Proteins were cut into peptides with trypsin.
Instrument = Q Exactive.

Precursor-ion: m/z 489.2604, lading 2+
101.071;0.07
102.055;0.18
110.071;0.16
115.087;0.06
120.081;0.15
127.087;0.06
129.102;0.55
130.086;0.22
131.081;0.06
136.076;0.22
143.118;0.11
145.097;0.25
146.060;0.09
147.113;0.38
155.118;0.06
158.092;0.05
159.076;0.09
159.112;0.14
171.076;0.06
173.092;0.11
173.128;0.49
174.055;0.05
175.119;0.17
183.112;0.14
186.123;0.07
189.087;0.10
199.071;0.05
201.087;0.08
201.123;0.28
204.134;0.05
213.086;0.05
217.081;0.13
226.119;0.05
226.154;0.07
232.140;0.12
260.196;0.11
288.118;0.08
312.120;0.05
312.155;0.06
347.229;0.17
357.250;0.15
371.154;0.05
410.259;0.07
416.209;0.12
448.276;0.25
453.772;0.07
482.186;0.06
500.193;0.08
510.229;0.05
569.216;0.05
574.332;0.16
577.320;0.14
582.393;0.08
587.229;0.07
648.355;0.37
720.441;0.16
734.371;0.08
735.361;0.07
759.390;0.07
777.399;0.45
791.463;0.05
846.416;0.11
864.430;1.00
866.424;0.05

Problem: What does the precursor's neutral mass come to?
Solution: Neutral mass: 976.506 Da; formula: (m/z − 1.00728) × 2.

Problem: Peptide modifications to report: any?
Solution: No, none to report.

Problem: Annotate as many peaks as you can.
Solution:
147.113 y1
260.196 y2
347.229 y3
448.276 y4
577.320 y5
648.355 y6
777.399 y7
864.430 y8
201.123 b2
129.102 y1-18
130.086 y1-17
759.390 y7-18
846.416 y8-18
183.112 b2-18
312.155 b3-18
173.128 a2
171.076 internal-TS-18
173.092 internal-EA-28
189.087 internal-TS
199.071 internal-SE-18
201.087 internal-EA
217.081 internal-SE
288.118 internal-SEA
102.055 immonium E

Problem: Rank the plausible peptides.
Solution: ISEAETSIK (99%)

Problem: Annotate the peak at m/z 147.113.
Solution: The peak at m/z 147.113 comes from y1, that is, the last residue (K), charge 1+.

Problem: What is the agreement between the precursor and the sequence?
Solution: The theoretical value, m/z 489.2611, yields a relative error of -1.5 ppm.

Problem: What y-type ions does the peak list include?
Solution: y1, y2, y3, y4, y5, y6, y7 and y8.

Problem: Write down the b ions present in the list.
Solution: b2.